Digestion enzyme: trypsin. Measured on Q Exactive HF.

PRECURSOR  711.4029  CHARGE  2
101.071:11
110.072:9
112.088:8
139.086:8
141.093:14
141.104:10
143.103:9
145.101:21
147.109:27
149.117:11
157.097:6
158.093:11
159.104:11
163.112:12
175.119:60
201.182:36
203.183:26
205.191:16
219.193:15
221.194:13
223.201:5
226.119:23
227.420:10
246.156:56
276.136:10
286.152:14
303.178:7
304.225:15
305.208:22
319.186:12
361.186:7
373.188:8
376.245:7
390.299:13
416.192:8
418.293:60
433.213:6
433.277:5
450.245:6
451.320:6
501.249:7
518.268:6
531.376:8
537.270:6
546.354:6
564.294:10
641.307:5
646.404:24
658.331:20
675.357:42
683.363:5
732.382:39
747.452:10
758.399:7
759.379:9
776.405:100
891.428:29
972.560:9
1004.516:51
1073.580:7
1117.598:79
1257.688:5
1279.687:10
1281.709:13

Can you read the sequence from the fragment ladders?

Taking the precursor at m/z 711.4029 with its charge of 2+, we get a neutral mass of 1420.791 Da.

The y-ion series, read from the C-terminus, with a start of 19.018 (water plus a proton):
y1 175.119: +156.101 = R
y2 303.178: +128.059 = Q
y3 450.245: +147.067 = F
y5 675.357: +225.112 = a gap that may be P + Q (this step gives no order)
y6 776.405: +101.048 = T
y7 891.428: +115.023 = D
y8 1004.516: +113.088 = L/I
Between the last y ion and the whole peptide (MH+): 417.28 = L/I with the terminal +304.21

Beginning at a proton (1.007), read the b ions from the N-terminus:
b1 418.293: +417.286 = L/I with the terminal +304.21
b2 531.376: +113.083 = L/I
b3 646.404: +115.028 = D
b4 747.452: +101.048 = T
b6 972.560: +225.108 = a gap that may be P + Q (this step gives no order)
From the final b ion to the full peptide (MH+, water subtracted): 431.23 = an unread stretch

Result: (itraq8)-LLDT[gap 225.108]FQR, incomplete where a mass is shown. Any L could be I.

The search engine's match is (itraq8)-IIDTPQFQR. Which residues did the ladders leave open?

- PQ: calculated 225.111, observed 225.108
Calculated mass 1420.798 Da; observed 1420.791 Da.

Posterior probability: 0.99
Assigned peaks:
m/z 175.119: y1
m/z 303.178: y2
m/z 450.245: y3
m/z 675.357: y5
m/z 776.405: y6
m/z 891.428: y7
m/z 1004.516: y8
m/z 418.293: b1
m/z 531.376: b2
m/z 646.404: b3
m/z 747.452: b4
m/z 972.560: b6
m/z 158.093: y1-NH3
m/z 286.152: y2-NH3
m/z 433.213: y3-NH3
m/z 658.331: y5-NH3
m/z 758.399: y6-H2O
m/z 759.379: y6-NH3
m/z 390.299: a1
m/z 226.119: internal-PQ
m/z 373.188: internal-PQF
m/z 101.071: immonium Q
m/z 112.088: immonium R-NH3